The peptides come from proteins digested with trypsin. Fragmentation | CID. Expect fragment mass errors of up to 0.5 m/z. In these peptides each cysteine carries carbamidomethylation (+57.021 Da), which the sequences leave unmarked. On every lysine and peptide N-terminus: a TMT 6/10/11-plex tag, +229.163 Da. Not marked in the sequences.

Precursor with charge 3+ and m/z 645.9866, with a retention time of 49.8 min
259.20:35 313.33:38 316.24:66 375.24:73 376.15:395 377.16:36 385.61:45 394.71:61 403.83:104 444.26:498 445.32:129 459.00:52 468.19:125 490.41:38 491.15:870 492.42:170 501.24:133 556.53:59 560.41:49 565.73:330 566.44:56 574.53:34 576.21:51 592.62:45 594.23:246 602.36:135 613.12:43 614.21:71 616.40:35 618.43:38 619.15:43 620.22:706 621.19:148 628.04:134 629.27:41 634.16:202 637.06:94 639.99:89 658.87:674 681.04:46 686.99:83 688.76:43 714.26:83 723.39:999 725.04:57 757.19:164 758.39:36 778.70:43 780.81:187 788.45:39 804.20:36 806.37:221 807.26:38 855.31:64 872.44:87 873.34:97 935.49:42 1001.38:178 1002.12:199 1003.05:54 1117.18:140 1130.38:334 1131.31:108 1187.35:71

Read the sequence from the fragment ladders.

Precursor (3+) at m/z 645.9866: neutral mass 1934.938 Da.

In the y series, reading runs from the C-terminus and begins at water plus a proton (19.018):
y1 376.15: +357.13 = K(+229.16)
y2 491.15: +115.00 = D
y3 620.22: +129.07 = E
y 806.37: +186.15 = a gap consistent with W, or A + D, or E + G, or S + V
MH+ - last y ion: 1129.58 = a gap, left open

For the b series, read from the N-terminus and start from a proton (1.007):
b2 444.26: +443.25 = a gap consistent with D + V, or L/I + T, after taking off the terminal +229.16
b 757.19: +312.93 = a gap, left open
b 872.44: +115.25 = D
b 1001.38: +128.94 = E
b 1130.38: +129.00 = E
b 1187.35: +56.97 = G

From b 1187.35, y 620.22 and the neutral mass: 129.38 = E

From these steps alone: [443.25 Da][312.93 Da]DEEGEEDK.

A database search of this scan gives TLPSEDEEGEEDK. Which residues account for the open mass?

(tmt)-TL weighs 443.295, for the gap of 443.25.
PSE weighs 313.127, for the gap of 312.93.
The whole peptide comes to 1934.936 Da, against 1934.938 measured.

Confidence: 99%
Matched peaks: 723.39 = b11^2, 491.15 = y2, 620.22 = y3, 658.87 = b10^2, 444.26 = b2, 376.15 = y1, 1130.38 = b8, 565.73 = b8^2, 594.23 = b9^2, 806.37 = y5, 780.81 = b12^2, 1001.38 = b7, 492.42 = b7-18^2, 757.19 = b5, 621.19 = y3 isotope, 501.24 = b7^2, 445.32 = b2 isotope, 468.19 = y6^2, 1131.31 = b8 isotope, 403.83 = y5^2, 639.99 = prec-18^3, 872.44 = b6, 714.26 = b11-18^2, 375.24 = y4^2, 1187.35 = b9, 807.26 = y5 isotope, 377.16 = y1 isotope